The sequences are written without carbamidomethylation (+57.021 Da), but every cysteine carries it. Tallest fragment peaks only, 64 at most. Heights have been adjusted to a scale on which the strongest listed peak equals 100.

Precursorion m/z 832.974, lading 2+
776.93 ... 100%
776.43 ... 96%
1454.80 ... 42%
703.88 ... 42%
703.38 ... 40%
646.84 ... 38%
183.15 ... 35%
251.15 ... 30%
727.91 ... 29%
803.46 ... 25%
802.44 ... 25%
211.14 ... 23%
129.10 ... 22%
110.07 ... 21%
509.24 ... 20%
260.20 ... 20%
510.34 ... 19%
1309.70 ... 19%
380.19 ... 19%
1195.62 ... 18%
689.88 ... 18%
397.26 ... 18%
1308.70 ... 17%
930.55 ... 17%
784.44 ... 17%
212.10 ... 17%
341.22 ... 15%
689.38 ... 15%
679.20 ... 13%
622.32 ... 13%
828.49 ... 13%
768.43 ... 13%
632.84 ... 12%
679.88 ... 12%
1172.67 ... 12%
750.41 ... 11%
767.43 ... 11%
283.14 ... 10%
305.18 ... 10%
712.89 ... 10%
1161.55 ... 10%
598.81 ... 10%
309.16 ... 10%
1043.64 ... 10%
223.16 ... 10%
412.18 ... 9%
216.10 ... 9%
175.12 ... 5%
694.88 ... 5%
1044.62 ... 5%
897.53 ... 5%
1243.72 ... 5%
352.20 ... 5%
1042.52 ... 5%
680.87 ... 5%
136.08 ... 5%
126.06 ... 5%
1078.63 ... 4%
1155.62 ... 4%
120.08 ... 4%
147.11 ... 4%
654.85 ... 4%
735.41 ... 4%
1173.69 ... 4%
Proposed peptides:
#1 IPPNAELKYELHLK: almost certain, 99%
Elemental formula: C78H125N19O21
Explained intensity: 69%
Protein: Peptidyl-prolyl cis-trans isomerase FKBP4 (FKBP4, Q02790)
Protein positions: 237-250
Organism: Homo sapiens
Neutral mass: 1663.933 Da
Stretches of unproven order: P3-N4, Y9-E10
Explained peaks: 110.07 immonium H, 129.10 y1-H2O, 136.08 immonium Y, 147.11 y1, 183.15 a2, 211.14 b2, 212.10 int. PN, 223.16 int. LH-CO, 251.15 int. LH, 260.20 y2, 283.14 int. PNA, 309.16 int. PPN, 380.19 int. ELH, 397.26 y3, 412.18 int. PNAE, 509.24 int. PPNAE, 510.34 y4, 622.32 b6, 703.38 b12(2+), 703.88 b12(2+)+i, 727.91 y12(2+), 735.41 b7, 767.43 y13-H2O(2+), 776.43 y13(2+), 776.93 y13(2+)+i, 784.44 y6-H2O, 802.44 y6, 930.55 y7, 1043.64 y8, 1155.62 b10, 1172.67 y9, 1243.72 y10, 1454.80 y12

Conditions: The sample was obtained from Homo sapiens. Fragmented by HCD.